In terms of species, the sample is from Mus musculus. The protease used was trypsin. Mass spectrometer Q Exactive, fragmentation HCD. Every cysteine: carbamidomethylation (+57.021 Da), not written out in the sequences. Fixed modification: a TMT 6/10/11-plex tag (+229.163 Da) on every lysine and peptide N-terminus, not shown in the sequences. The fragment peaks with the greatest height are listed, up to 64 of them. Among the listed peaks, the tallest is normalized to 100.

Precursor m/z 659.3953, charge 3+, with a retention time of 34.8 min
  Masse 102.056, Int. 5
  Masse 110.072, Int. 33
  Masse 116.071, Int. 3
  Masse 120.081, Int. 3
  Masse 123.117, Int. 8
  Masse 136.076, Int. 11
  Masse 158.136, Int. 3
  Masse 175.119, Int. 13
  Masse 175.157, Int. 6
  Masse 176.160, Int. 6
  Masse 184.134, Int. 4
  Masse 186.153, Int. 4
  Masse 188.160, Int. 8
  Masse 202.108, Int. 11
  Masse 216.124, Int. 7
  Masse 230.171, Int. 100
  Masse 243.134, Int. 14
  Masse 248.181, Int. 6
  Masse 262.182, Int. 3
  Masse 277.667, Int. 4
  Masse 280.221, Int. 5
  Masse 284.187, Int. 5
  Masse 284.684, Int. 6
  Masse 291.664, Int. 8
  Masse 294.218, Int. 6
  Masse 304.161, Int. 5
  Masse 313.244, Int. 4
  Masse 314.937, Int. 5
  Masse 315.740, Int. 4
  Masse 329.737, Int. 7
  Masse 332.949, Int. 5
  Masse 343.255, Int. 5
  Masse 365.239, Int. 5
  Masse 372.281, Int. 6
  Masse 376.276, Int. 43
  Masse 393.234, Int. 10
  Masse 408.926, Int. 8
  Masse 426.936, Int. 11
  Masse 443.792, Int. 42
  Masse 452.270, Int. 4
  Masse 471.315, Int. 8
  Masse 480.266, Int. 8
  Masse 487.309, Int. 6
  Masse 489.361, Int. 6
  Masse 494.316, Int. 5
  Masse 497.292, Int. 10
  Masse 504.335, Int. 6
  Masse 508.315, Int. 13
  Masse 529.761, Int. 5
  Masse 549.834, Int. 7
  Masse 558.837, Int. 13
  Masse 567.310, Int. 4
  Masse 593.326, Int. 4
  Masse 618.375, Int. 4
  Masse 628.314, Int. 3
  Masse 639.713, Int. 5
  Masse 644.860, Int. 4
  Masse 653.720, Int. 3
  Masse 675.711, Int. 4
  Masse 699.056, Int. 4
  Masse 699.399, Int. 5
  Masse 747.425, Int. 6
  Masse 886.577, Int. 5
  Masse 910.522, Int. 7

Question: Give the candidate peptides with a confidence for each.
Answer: KALDETLENQK
How sure: confident
Alternative assignments: nothing close

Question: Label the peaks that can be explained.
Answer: 376.276 y1, 504.335 y2, 618.375 y3, 747.425 y4, 294.218 b1^2, 329.737 b2^2, 886.577 b4, 443.792 b4^2, 508.315 b5^2, 558.837 b6^2, 487.309 y2-NH3, 549.834 b6-H2O^2, 653.720 parent-NH3^3, 102.056 imm. E, 230.171 intact tag

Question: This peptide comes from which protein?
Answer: Utrophin (Utrn, E9Q6R7), residues 951 to 961.

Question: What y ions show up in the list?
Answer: y1, y2, y3 and y4.

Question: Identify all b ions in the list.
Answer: b1, b2, b4, b5 and b6.

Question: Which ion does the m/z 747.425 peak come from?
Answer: The m/z 747.425 peak is y4, meaning the last 4 residues (ENQK), charge 1+.